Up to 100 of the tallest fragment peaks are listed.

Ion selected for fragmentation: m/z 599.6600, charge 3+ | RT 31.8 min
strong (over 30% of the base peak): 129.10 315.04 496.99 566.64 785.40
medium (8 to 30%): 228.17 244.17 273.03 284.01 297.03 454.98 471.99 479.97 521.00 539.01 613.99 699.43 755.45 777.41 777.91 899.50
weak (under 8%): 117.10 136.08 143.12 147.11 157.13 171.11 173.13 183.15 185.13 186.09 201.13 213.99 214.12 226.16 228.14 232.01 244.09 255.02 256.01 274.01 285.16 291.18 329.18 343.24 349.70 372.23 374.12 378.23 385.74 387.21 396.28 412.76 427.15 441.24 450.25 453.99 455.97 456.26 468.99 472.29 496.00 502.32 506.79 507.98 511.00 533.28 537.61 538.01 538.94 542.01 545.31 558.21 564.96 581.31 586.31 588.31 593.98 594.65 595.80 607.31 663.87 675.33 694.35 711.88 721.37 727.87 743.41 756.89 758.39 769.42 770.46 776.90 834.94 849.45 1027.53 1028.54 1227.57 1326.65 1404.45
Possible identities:
* VKGADINAEEAPKMVPK: 99%
Modifications: none
Molecular formula: C78H133N21O25S
Calculated monoisotopic mass: 1795.9502 Da
Precursor mass error: +4.4 ppm
Share of listed intensity explained: 47%
Bonds covered: 14 of 16
Protein match: Calcium/calmodulin-dependent protein kinase type IV (CAMK4, Q16566)
Location: 403-419
Order not fixed by the main ion series: P12-M14
Fragment assignments: 129.10 = y1-H2O; 147.11 = y1; 226.16 = y2-H2O; 228.17 = b2; 244.09 = internal-GAD; 244.17 = y2; 343.24 = y3; 349.70 = b7++; 385.74 = y7++; 450.25 = y8++; 456.26 = y4-H2O; 566.64 = y16+++; 593.98 = parent-NH3+++; 607.31 = y11++; 663.87 = y12++; 699.43 = y6; 721.37 = y13++; 727.87 = b14++; 756.89 = y14++; 769.42 = b8; 770.46 = y7; 776.90 = y15-NH3++; 777.41 = b15++; 777.91 = b15++ isotope; 785.40 = y15++; 849.45 = y16++; 899.50 = y8; 1028.54 = y9

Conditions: This one is from Homo sapiens. Enzyme used for proteolysis: trypsin. Fragmentation: HCD.